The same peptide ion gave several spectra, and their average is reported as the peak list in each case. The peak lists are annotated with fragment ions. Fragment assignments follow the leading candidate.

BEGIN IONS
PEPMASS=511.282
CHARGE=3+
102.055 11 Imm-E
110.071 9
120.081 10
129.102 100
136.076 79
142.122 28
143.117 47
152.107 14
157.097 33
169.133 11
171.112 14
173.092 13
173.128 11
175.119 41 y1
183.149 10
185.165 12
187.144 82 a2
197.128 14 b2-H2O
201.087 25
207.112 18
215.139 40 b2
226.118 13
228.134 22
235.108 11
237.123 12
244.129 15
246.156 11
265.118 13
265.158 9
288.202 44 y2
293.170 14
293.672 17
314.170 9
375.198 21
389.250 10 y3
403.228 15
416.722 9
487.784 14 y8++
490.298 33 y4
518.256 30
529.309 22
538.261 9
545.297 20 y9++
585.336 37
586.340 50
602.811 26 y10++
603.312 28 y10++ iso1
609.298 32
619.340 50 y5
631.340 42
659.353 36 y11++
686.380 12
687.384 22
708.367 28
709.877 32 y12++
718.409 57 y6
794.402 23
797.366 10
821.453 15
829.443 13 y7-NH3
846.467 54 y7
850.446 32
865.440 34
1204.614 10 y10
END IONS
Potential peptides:
* LTLDDKQVETTLR, high
Explained intensity: 37% | Cleavages seen: 12 of 12

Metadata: The sample was obtained from Escherichia coli. The spectra were recorded with HCD fragmentation.